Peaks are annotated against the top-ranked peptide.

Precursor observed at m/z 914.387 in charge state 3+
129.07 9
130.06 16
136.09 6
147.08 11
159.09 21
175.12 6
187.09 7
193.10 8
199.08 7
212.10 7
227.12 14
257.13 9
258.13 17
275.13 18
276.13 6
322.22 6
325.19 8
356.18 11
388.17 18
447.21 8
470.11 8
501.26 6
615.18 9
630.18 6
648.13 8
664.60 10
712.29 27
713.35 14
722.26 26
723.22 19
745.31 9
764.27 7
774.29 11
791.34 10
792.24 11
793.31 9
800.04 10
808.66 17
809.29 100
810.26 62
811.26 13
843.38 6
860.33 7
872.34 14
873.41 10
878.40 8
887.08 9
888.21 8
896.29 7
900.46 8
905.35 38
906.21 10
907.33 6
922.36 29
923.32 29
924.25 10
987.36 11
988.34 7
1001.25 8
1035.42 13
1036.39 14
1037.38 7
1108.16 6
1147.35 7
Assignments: 809.29 y13++, 712.29 y6+, 159.09 immonium W, 275.13 y2+, 388.17 y3+, 258.13 y2-NH3+, 130.06 y1-NH3+, 872.34 y7+, 713.35 y6+ 13C, 147.08 y1+, 792.24 b8-H2O+, 987.36 y8+, 129.07 y1-H2O+, 615.18 y5+, 257.13 y2-H2O+, 193.10 a2+, 988.34 y8+ 13C, 1147.35 y9+, 136.09 immonium Y, 501.26 y4+, 322.22 b3+
Plausible peptides: {"GYTSADNTWEPEENC[Carbamidomethyl]DC[Carbamidomethyl]PNLIQK": "99%"}
Calculated monoisotopic mass: 2740.1381 Da | Bonds covered: 11 of 22 | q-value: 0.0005 | Organism: Drosophila melanogaster

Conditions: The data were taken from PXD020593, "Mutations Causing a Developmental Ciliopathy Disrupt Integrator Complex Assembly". Organisms in this study: Drosophila melanogaster and Homo sapiens. Nuclear extracts, anti-FLAG agarose immunoprecipitation, S-Trap digestion with trypsin; nanoLC-MS/MS on C18 PepMap column, Orbitrap Fusion, positive mode top-speed DDA with ion-trap CID MS/MS, label free. Conditions of this sample: strain: S2. The sample was digested using trypsin. Tandem mass spectra were obtained on Orbitrap Fusion. MS2 resolution: low (0.5 m/z tolerance).